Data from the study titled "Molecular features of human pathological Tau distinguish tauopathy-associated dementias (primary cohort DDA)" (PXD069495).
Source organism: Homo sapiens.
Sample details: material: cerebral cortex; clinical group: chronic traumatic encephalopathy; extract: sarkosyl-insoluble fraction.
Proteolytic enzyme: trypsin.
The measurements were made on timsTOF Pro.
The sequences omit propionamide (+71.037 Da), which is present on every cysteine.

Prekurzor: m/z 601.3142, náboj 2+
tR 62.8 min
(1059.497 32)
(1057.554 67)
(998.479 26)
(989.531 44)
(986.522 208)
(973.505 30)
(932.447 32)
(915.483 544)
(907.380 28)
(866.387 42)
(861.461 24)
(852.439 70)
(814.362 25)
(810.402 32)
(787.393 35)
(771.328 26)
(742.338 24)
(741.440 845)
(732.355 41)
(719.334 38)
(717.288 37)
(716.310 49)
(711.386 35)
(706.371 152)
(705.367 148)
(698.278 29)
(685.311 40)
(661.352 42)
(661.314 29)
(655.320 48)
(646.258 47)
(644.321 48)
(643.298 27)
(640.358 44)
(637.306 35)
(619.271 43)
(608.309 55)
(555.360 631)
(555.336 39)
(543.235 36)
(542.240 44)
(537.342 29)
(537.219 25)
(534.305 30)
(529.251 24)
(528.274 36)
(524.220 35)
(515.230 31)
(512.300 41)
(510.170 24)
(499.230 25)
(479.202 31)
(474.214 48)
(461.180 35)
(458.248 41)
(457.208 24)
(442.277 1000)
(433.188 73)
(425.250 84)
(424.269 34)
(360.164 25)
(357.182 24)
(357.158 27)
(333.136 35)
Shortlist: {"GSAACWLPLGR": "near certain"}
Modified residues: only the fixed ones
Formula: C53H84N16O14S
Precursor mass error: +5.4 ppm
Matched intensity: 64%
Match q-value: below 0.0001
Species: Homo sapiens
Order not shown by the fragments: G1-S2, P8-R11
Marked peaks:
y4-H2O	424.269
y4-NH3	425.250
a5	433.188
y4	442.277
y7 2+	458.248
b5	461.180
int CWL	474.214
y5	555.360
y6	741.440
b7-H2O	742.338
y7	915.483
y8	986.522
y9	1057.554